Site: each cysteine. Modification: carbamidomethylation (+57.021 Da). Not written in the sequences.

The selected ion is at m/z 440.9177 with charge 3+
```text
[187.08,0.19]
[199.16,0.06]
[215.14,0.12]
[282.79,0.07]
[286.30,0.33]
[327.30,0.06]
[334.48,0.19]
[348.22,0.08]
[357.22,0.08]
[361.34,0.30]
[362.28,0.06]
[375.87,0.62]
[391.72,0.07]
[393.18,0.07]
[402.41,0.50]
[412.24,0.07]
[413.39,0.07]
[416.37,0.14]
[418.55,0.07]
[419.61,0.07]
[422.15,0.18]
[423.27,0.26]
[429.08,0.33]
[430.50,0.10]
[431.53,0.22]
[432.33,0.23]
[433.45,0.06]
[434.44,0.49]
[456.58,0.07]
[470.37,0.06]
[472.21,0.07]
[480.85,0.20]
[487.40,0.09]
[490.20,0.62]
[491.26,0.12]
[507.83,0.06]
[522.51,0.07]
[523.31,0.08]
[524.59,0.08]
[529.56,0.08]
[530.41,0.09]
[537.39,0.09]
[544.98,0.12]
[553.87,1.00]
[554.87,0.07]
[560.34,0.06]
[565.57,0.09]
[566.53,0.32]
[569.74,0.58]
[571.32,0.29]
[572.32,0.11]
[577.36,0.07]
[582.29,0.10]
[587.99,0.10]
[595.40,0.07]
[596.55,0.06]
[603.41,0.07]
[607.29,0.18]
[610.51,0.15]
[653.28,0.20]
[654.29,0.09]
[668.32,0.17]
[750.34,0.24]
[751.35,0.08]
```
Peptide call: TIKLDPYEITK (0.99)
Modified residues: none
Formula: C61H101N13O19
Calculated mass: 1319.7337 Da
Error: -1.8 ppm
Cleavages seen: 8 of 10
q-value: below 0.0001
Precursor neutral mass: 1319.731 Da
Order not fixed by the main ion series: K3-D5
Peaks accounted for: y9(2+) 553.87, y6(2+) 375.87, y4 490.20, b5(2+) 286.30, y3 361.34, b5 571.32, y6 750.34, y5 653.28, b8(2+) or y8-H2O(2+) 480.85, a2 187.08, b6 668.32, y10(2+) 610.51, b7(2+) 416.37, y4+i 491.26, b2 215.14, b5+i 572.32, b10(2+) 587.99, y5+i 654.29, b9(2+) 537.39, y6+i 751.35, y3+i 362.28, y5(2+) 327.30

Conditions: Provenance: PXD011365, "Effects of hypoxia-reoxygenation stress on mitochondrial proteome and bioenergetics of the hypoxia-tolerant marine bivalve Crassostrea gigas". The sample derives from Magallana gigas. Enzymatic digestion was performed using trypsin. Fragment m/z values are accurate only to about 0.5.